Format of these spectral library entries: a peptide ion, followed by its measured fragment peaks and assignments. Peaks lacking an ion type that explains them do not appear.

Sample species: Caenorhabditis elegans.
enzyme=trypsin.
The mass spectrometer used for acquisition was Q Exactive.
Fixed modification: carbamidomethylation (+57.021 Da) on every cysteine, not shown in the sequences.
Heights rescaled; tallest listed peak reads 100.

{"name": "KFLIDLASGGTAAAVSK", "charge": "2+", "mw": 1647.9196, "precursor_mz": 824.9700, "mass": [129.102,147.112,234.145,276.170,333.214,389.254,404.249,474.344,475.285,502.337,578.817,617.363,704.388,730.443,761.422,801.484,816.458,848.448,919.485,1032.560,1147.601,1245.677,1260.676,1316.713,1373.772,1415.775], "relInt": [78,26,79,13,23,36,39,13,15,37,13,32,11,34,57,35,35,78,100,49,78,12,38,24,30,13], "assignment": ["y1-H2O","y1","y2","b2","y3","b3","y4","a4","y5","b4","b12-H2O 2+","b5","y8","b6","y9","b7","precursor-NH3 2+","y10","y11","y12","y13","b13","y14","b14","y15","b15"]}
Match confidence: 99%

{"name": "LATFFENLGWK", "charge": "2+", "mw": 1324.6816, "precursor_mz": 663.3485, "mass": [120.081,129.103,157.134,185.129,221.129,249.123,268.166,286.177,390.216,746.381,893.449,1040.501,1141.552], "relInt": [87,47,79,73,76,14,34,17,15,32,100,15,33], "assignment": ["Imm-F","y1-H2O","a2","b2","int TF-CO","int TF","b3-H2O","b3","y3","y6","y7","y8","y9"]}
Match confidence: 99%

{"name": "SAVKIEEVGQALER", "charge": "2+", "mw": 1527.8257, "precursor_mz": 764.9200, "mass": [159.076,175.118,258.145,488.283,499.320,636.349,673.362,685.878,901.469,1030.501,1143.592,1271.687], "relInt": [22,27,18,15,26,67,70,22,26,77,100,20], "assignment": ["b2","y1","b3","y4","b5","y11 2+","y6","y12 2+","y8","y9","y10","y11"]}
Match confidence: 99%